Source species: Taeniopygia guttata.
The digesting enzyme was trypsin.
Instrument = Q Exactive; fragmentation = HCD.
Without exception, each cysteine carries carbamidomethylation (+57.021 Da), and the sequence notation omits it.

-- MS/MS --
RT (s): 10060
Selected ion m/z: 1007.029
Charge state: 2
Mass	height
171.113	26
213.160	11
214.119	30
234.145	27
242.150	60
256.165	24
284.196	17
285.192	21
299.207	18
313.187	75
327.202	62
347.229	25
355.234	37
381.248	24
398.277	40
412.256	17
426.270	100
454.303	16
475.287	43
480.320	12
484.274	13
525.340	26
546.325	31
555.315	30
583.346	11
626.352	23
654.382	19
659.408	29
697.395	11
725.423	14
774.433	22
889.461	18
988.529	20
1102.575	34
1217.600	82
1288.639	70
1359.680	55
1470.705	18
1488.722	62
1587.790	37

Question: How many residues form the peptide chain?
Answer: Residues: 21.

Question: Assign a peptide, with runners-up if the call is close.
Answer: VAAALVEAAN[Deamidated]NVDDLAGALSK
Conf.: fairly confident
Could also be: VAAALVEAANN[Deamidated]VDDLAGALSK (doubtful)
The fragments leave the site open.

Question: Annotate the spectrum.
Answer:
171.113,b2
213.160,internal LV
214.119,internal NV
234.145,y2
242.150,b3
256.165,internal AAL
284.196,internal ALV
285.192,a4
313.187,b4
327.202,internal AAAL
347.229,y3
355.234,internal AALV
398.277,a5
426.270,b5
475.287,y5
525.340,b6
546.325,y6
654.382,b7
659.408,y7
725.423,b8
774.433,y8
889.461,y9
988.529,y10
1102.575,y11
1217.600,y12
1288.639,y13
1359.680,y14
1470.705,y15-18
1488.722,y15
1587.790,y16